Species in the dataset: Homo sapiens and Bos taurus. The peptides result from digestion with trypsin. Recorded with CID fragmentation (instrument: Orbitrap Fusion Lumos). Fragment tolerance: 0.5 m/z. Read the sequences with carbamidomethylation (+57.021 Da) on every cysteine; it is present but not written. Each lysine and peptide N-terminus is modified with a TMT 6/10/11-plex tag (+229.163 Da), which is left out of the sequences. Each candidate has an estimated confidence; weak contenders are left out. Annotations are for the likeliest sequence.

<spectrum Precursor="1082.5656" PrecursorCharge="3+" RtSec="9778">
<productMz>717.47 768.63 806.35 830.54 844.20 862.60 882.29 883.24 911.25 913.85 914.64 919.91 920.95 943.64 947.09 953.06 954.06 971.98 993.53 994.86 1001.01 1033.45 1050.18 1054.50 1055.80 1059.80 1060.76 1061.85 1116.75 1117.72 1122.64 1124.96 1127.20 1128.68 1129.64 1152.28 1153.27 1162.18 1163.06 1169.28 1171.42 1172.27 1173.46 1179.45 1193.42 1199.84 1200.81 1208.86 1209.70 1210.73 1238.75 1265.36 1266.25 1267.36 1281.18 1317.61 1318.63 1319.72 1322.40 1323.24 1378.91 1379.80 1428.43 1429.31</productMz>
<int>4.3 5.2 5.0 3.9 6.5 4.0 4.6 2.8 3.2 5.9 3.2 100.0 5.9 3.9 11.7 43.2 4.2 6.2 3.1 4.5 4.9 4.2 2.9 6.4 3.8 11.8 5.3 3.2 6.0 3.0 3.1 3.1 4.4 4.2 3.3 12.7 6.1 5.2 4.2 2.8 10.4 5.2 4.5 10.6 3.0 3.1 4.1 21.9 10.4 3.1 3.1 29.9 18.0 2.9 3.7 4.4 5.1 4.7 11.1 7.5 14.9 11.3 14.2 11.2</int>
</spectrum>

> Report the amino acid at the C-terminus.
Leucine or isoleucine [L/I].

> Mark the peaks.
1265.36 -> b19^2+, 1208.86 -> b18^2+, 1378.91 -> b21^2+, 1428.43 -> b22^2+, 1152.28 -> b17^2+, 1059.80 -> b15^2+, 1322.40 -> b20^2+, 1127.20 -> y19^2+, 717.47 -> y7, 1128.68 -> y11, 862.60 -> b6, 943.64 -> y9, 830.54 -> y8, 1129.64 -> y11 isotope, 1122.64 -> b8, 993.53 -> b7

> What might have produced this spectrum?
TLSSMIMEDTSGDYKNALLNLVGSDL (confidence 90%)

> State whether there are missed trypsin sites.
It contains 1, located after K15.

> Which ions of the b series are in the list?
b6, b7, b8, b15, b17, b18, b19, b20, b21 and b22.

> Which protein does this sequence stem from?
Annexin A8 (ANXA8, Q95L54, Bos taurus), residues 302 to 327 (shared; other genes: 1).

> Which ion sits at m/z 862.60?
m/z 862.60 = b6; the first 6 residues (TLSSMI), charge 1+.